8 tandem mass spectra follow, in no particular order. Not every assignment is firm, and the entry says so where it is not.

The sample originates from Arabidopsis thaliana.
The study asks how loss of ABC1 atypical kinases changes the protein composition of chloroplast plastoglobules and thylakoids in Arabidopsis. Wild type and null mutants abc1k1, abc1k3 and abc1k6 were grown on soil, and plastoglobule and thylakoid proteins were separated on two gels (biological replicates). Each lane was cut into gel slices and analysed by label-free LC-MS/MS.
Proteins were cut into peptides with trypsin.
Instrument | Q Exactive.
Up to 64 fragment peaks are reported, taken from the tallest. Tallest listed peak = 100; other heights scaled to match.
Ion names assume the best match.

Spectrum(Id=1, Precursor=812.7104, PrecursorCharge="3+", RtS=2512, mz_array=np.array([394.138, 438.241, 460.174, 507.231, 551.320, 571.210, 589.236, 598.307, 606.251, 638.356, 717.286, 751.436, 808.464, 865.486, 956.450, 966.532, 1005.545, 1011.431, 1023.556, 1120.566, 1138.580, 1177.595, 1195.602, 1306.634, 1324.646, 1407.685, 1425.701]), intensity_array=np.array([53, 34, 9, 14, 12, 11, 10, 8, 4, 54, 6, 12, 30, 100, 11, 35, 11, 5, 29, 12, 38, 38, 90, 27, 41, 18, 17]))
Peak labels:
438.241 y4
507.231 b4
551.320 y5
598.307 y13^2
638.356 y6
751.436 y7
808.464 y8
865.486 y9
956.450 y20-H2O^2
966.532 y10
1005.545 y11-H2O
1011.431 b9
1023.556 y11
1120.566 y12-H2O
1138.580 y12
1177.595 y13-H2O
1195.602 y13
1306.634 y14-H2O
1324.646 y14
1407.685 y15-H2O
1425.701 y15
Possible peptides:
1. DFMIQGGDFTEGN(deam)GTGGISIYGAK - 0.98
Precursor error: +5.9 ppm | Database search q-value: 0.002

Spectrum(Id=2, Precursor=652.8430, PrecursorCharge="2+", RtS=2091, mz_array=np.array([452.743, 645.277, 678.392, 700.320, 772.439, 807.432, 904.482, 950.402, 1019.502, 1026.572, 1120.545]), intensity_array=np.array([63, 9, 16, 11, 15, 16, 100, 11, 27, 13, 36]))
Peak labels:
452.743 y8^2
678.392 y6
807.432 y7
904.482 y8
1019.502 y9
1120.545 y10
Possible peptides:
1. LATDPEAFAELK - 0.90
Precursor error: +4.2 ppm | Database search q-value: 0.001

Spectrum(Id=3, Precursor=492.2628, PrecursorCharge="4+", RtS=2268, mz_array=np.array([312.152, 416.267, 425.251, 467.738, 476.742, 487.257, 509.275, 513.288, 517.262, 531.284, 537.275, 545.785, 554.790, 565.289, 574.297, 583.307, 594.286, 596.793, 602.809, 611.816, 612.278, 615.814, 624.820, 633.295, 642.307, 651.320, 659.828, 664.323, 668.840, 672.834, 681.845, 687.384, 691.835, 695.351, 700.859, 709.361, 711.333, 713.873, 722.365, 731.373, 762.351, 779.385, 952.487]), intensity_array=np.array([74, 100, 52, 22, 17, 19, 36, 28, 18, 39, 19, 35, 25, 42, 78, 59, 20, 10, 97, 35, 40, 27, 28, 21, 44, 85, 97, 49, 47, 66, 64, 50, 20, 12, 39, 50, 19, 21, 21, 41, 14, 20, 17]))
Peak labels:
312.152 b3-H2O
416.267 y4
425.251 b4-H2O
467.738 y9-H2O^2
476.742 y9^2
517.262 y10-H2O^2
596.793 y12-NH3^2
612.278 y6
711.333 y7
952.487 y9
Possible peptides:
1. EVTIVNTGTVLQVGDGIAR, carrying an aluminium ion in place of three protons (+23.958 Da) at an undetermined site - 0.40

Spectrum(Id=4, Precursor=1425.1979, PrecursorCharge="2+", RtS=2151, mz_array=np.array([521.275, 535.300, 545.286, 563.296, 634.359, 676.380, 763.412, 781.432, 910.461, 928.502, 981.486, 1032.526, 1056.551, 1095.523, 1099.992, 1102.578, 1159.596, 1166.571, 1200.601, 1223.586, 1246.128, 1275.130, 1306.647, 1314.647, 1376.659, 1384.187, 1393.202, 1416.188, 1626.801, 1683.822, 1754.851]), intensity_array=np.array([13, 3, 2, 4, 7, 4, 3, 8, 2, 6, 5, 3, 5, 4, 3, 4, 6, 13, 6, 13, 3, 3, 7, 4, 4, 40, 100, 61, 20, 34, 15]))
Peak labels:
521.275 y4
535.300 a6
545.286 b6-H2O
563.296 b6
634.359 y5
676.380 b7
763.412 b8
781.432 y6
910.461 b9
928.502 y7
981.486 b10
1056.551 y8
1095.523 b11
1099.992 b22-NH3^2
1159.596 b13-CH4SO
1166.571 b12
1200.601 y10
1223.586 b13
1314.647 y11
1393.202 precursor-CH4SO^2
1416.188 precursor-H2O^2
1626.801 y14
1683.822 y15
1754.851 y16
Possible peptides:
1. HTGPGILSM(ox)ANAGPNTNGSQFFIC(pam)TVK - 0.70

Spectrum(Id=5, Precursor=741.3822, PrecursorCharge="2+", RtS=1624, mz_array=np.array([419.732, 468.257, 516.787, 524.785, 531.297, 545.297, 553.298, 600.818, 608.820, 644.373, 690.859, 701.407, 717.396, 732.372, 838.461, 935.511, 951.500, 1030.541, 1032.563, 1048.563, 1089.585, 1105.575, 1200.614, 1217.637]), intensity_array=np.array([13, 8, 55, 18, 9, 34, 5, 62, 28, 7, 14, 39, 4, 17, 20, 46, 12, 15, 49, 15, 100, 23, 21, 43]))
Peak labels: no ion series assigned
Possible peptides: not identified

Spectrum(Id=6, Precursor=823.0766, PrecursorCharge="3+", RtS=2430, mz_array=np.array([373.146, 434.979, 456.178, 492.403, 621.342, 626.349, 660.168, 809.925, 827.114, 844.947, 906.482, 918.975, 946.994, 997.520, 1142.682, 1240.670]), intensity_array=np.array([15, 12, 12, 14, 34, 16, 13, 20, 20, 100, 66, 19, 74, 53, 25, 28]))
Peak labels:
456.178 b4-H2O
844.947 y15^2
946.994 y17^2
997.520 y18^2
1142.682 y11
Possible peptides:
1. DQETTGFAWW(diox)AGNARLINLSGK - 0.20
2. DQETTGFAW(diox)WAGNARLINLSGK - 0.20

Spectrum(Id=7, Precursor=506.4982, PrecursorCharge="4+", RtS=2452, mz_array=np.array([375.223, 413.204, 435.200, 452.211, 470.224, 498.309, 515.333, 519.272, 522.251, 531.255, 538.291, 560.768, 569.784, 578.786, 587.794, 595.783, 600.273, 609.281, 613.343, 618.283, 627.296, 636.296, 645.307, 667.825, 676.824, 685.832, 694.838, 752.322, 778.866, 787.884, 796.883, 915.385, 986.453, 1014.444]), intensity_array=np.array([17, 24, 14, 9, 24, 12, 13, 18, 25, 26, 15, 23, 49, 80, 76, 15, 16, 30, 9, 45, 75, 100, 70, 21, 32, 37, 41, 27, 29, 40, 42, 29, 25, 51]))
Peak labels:
375.223 y3
413.204 b4-H2O
470.224 b5-H2O
498.309 int(DLLR)
522.251 y8-H2O^2
531.255 y8^2
538.291 y4
578.786 y9-H2O^2
587.794 y9^2
636.296 y5-NH3
645.307 y10^2
676.824 b12-H2O^2
685.832 b12^2
694.838 y11^2
787.884 y13-H2O^2
796.883 y13^2
Possible peptides:
1. ESTLGFVDLLRDDYVEK + an aluminium ion in place of three protons (+23.958 Da) (site open) - 0.90

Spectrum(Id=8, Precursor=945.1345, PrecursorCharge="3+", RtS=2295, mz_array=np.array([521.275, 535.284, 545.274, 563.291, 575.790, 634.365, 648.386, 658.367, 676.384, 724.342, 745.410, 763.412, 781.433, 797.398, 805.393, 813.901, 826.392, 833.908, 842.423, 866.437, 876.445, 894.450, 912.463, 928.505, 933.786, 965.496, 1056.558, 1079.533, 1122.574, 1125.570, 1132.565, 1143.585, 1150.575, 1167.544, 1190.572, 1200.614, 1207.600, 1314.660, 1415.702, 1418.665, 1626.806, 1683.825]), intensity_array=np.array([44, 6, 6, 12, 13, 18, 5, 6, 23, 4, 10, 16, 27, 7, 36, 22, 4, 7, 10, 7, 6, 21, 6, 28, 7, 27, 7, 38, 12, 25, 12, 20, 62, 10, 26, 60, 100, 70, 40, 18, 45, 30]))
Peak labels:
521.275 y4
545.274 b6-H2O
563.291 b6
575.790 b12^2
634.365 y5
648.386 a7
658.367 b7-H2O
676.384 b7
745.410 b8-H2O
763.412 b8
781.433 y6
805.393 y14-NH3^2
813.901 y14^2
833.908 y15-NH3^2
842.423 y15^2
876.445 b9-H2O
894.450 b9
928.505 y7
965.496 b10
1056.558 y8
1079.533 b11
1122.574 a12
1125.570 y9-H2O
1132.565 b12-H2O
1143.585 y9
1150.575 b12
1190.572 b13-NH3
1200.614 y10
1207.600 b13
1314.660 y11
1415.702 y12
1418.665 b15
1626.806 y14
1683.825 y15
Possible peptides:
1. HTGPGILSMANAGPNTNGSQFFIC(pam)TVK - 0.70